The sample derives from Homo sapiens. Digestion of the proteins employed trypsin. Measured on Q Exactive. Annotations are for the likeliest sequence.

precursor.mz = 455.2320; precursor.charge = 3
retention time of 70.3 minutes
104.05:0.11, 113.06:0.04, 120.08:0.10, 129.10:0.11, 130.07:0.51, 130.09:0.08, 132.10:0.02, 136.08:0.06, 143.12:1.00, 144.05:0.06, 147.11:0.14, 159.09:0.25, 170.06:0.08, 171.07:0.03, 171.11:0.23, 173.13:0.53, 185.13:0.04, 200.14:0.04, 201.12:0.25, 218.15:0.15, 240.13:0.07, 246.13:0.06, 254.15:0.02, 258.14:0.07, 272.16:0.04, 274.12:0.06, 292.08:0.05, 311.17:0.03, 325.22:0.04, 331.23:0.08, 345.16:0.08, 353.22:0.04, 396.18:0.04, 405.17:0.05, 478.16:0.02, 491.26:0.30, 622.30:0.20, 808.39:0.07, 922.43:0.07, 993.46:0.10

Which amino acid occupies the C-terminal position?
Lysine, written K.

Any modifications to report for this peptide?
Yes, specifically carbamidomethylation on C9.

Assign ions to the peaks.
y1 +K 147.11
y2 +A 218.15
y3 +L 331.23
y4 +C[Carbamidomethyl] 491.26
y5 +M 622.30
y6 +W 808.39
y7 +N 922.43
y8 +A 993.46
b2 +GI 171.11
b3 +S 258.14
y1-H2O 129.10
y1-NH3 130.09
y2-H2O 200.14
y2-NH3 201.12
y6-NH3++ 396.18
b3-H2O 240.13
b4-H2O 353.22
a2 143.12
int(LA) 185.13
int(C[Carbamidomethyl]L-CO) 246.13
int(SLA-H2O) 254.15
int(SLA) 272.16
int(C[Carbamidomethyl]L) 274.12
int(MC[Carbamidomethyl]) 292.08
int(C[Carbamidomethyl]LA) 345.16
int(MC[Carbamidomethyl]L) 405.17
int(WMC[Carbamidomethyl]) 478.16
immonium M 104.05
immonium W 159.09

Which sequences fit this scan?
GISLANWMC[Carbamidomethyl]LAK
How sure: 99%

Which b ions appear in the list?
b2 and b3.

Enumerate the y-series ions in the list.
y1, y2, y3, y4, y5, y6, y7 and y8.

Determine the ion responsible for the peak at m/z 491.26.
You are looking at y4 at m/z 491.26, which corresponds to the last 4 residues (CLAK), charge 1+.